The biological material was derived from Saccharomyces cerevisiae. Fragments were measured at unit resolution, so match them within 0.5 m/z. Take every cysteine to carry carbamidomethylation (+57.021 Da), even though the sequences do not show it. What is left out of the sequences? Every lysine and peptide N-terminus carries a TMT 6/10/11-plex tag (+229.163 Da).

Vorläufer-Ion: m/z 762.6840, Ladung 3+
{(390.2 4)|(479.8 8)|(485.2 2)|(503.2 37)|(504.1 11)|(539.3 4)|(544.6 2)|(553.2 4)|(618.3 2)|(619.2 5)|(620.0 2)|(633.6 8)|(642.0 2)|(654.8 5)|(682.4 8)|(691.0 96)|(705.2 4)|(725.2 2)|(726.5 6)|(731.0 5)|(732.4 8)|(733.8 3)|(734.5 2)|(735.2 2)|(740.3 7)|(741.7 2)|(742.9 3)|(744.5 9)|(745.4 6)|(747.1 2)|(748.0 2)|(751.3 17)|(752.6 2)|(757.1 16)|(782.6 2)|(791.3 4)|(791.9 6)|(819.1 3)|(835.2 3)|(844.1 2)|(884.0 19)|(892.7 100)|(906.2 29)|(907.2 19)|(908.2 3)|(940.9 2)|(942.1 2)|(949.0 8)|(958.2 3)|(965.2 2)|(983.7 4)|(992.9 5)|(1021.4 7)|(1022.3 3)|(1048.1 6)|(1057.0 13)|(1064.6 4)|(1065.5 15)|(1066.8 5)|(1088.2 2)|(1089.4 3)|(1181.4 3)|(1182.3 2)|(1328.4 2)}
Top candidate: QRENSNFCDSNSDISQR, secure, 99%
Formula: C87[13C]4H145N30[15N]O36S; Calculated mass: 2285.0294 Da; Share of listed intensity explained: 62%; Protein: Vacuole morphology and inheritance protein 14 (VAC14, Q06708); Protein positions: 763-779
Assigned peaks: 390.2 y3, 485.2 y4-H2O, 503.2 y4, 504.1 y4 isotope, 618.3 y5, 691.0 b9++, 705.2 y6, 740.3 b4-NH3, 791.3 b11++, 884.0 b13-NH3++, 892.7 b13++, 906.2 y8, 907.2 y8 isotope, 949.0 b14++, 1021.4 y9, 1022.3 y9 isotope, 1181.4 y10, 1182.3 y10 isotope, 1328.4 y11